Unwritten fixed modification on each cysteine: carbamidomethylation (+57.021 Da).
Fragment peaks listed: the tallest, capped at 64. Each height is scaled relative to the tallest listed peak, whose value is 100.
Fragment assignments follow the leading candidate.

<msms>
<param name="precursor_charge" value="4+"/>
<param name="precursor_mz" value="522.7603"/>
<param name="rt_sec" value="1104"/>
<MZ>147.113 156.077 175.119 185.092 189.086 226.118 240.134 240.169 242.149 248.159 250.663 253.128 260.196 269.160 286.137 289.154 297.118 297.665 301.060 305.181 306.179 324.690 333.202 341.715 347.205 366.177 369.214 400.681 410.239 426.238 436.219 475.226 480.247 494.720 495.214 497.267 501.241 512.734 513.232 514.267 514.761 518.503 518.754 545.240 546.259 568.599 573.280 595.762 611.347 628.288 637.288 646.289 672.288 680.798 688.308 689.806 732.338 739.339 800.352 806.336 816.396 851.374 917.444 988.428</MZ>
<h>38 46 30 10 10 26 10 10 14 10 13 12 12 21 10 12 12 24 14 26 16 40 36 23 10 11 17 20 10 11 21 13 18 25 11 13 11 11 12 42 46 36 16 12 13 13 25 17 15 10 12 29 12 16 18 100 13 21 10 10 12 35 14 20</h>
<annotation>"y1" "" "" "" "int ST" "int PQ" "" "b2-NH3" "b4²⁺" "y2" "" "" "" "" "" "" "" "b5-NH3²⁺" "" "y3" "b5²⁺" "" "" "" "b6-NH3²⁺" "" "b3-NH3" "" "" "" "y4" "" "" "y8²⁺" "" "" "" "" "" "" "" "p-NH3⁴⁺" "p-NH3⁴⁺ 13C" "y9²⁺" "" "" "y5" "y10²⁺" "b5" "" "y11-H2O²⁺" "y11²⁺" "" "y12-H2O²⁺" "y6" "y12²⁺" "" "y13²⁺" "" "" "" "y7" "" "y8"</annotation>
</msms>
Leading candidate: KKEPQVSTTTHYN[Deamidated]HMGTK (confidence 99%)
Formula: C89H142N26O30S | Matched intensity: 49% | Protein's organism: Mus musculus | Order not fixed by the main ion series: K1-P4

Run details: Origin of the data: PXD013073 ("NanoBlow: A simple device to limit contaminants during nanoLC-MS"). Biological source: Mus musculus. The sample: material: brain tryptic digest; dose: 100 ng peptide injected. Protease: trypsin. Peptides were fragmented with HCD and the spectra were recorded on Q Exactive.